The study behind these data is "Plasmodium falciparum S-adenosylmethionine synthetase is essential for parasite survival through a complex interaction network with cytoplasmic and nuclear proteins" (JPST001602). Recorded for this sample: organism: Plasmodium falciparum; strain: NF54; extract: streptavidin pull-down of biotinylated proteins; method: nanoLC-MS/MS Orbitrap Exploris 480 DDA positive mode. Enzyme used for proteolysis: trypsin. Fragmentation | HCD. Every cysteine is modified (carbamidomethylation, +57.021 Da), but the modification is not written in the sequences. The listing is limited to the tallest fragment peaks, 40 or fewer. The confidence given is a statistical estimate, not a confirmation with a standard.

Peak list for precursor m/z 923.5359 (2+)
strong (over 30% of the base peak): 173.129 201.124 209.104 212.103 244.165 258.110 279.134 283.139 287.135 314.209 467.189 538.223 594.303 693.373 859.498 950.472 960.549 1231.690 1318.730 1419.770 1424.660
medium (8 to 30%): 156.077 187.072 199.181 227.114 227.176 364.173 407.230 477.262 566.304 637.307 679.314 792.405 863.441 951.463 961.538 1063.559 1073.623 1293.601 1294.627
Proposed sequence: SIILTSGTITPLELYPK (0.99)
Modified residues: none
Theoretical neutral mass: 1845.0499 Da
Backbone bonds with an ion: 10 of 16
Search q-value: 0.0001
Stretches of unproven order: S1-I2, G7-T8, P11-L14, P16-K17
Matched peaks:
y2+	244.17
y3+	407.23
y7+	859.50
y8+	960.55
y9+	1073.62
y11+	1231.69
y12+	1318.73
y13+	1419.77
b2+	201.12
b3+	314.21
a2+	173.13